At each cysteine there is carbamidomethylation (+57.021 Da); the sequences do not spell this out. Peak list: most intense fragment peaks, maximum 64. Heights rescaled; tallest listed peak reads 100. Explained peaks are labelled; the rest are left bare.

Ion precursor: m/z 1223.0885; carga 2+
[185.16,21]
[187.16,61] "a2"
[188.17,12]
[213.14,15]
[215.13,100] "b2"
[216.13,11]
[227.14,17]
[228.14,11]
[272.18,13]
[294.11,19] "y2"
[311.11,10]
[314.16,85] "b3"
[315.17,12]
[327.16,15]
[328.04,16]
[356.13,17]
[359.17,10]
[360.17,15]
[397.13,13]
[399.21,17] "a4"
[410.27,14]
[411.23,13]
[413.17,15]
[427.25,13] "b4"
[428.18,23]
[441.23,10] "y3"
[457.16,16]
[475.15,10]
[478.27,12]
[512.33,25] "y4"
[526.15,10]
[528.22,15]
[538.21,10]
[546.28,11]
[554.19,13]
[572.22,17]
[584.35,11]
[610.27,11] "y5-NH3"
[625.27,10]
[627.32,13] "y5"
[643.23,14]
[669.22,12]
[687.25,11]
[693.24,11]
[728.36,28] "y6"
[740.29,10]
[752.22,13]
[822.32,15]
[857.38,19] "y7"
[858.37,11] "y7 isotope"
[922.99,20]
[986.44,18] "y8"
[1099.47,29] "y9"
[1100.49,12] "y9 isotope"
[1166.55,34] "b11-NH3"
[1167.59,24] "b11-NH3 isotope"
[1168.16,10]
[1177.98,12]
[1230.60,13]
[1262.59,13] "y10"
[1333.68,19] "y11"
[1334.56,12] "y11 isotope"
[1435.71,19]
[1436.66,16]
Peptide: TIVINPEETDAYLEETDAFFK, 0.99
Molecular formula: C111H165N23O39; Monoisotopic mass: 2444.1635 Da; Precursor mass error: -0.4 ppm; Explained intensity: 50%; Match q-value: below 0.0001; Organism: Trichodesmium erythraeum; Observed mass: 2444.162 Da; Order not shown by the fragments: T1-I2, N5-D10, F20-K21

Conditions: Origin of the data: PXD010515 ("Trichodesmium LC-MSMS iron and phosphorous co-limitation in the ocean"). The sample analysed here came from Trichodesmium erythraeum IMS101. Enzymatic digestion was performed using trypsin. Instrument | Orbitrap Fusion. MS2 resolution: low (0.5 m/z tolerance).